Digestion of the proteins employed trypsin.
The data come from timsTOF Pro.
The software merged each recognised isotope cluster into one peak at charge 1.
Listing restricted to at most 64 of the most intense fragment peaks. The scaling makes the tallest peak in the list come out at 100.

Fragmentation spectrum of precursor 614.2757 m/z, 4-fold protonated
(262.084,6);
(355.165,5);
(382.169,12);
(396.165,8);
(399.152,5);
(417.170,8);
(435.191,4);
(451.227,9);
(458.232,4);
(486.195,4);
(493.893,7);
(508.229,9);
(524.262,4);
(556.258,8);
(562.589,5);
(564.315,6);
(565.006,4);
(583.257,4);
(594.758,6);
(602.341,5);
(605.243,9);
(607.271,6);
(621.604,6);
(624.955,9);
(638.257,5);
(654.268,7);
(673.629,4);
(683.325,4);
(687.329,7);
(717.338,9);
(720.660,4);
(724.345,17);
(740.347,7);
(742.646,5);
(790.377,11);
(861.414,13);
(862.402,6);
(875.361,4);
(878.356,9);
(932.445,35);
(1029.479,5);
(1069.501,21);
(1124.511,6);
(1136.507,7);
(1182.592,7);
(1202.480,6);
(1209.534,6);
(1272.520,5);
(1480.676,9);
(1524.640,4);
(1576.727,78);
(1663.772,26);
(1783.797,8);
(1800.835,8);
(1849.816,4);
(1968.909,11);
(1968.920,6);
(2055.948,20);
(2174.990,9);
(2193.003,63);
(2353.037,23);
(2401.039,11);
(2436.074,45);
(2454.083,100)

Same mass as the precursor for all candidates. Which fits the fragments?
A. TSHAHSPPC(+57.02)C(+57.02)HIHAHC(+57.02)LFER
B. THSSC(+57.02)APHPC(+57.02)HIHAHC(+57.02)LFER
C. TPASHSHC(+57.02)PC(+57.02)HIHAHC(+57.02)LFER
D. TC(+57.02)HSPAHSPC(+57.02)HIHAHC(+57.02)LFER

It is D, TC(+57.02)HSPAHSPC(+57.02)HIHAHC(+57.02)LFER.

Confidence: high
Peak identities: 2454.083 = p, 1576.727 = y12, 2193.003 = y18, 932.445 = y7, 1663.772 = y13, 2353.037 = y19, 1069.501 = y8, 2055.948 = y17, 724.345 = y5, 861.414 = y6, 1968.909 = y16, 451.227 = y3, 878.356 = b8, 2174.990 = y18-H2O, 1800.835 = y14, 396.165 = b7^2, 1783.797 = y14-NH3, 493.893 = y11^3, 654.268 = b6, 740.347 = y11^2, 1182.592 = y9, 564.315 = y4, 262.084 = b2, 399.152 = b3, 1272.520 = b11